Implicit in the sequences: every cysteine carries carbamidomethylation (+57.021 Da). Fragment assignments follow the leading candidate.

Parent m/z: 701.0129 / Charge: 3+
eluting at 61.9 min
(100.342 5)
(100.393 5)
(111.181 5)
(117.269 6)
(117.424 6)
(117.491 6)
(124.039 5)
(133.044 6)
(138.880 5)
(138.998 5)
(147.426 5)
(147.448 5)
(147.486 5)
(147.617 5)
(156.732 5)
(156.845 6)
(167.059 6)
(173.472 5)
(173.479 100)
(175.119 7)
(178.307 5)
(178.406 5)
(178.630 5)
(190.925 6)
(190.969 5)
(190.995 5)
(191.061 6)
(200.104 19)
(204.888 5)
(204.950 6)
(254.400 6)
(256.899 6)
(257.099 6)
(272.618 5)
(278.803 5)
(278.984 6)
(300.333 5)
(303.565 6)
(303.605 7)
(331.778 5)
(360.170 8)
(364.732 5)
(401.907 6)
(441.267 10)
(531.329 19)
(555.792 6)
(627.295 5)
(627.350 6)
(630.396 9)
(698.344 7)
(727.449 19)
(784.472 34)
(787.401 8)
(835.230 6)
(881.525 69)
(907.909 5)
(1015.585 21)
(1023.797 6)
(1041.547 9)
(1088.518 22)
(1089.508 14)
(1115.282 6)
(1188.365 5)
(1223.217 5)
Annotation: y1 +R at 175.119 | y5 at 531.329 | y6 +V at 630.396 | y7 +P at 727.449 | y8 +G at 784.472 | y9 +P at 881.525 | y9^2 at 441.267 | y10 +C at 1041.547 | b7-H2O at 698.344 | Imm-C(cam) at 133.044
Possible peptides:
1) SATVDELAASDCPGPVGTVVR (confidence 90%)
Mods: only the fixed ones; Molecular formula: C87H145N25O33S; Error: +0.5 ppm; Intensity explained: 30%; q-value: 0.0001; Protein match: Rhodanese-like domain protein (DVU_1368, Q72CB5); Measured neutral mass: 2100.017 Da

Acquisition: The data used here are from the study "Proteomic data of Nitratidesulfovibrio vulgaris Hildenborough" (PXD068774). The biological source of the sample is Nitratidesulfovibrio vulgaris str. Hildenborough. Cleavage enzyme: trypsin. For these measurements the instrument was Orbitrap Fusion and fragmentation was done by HCD.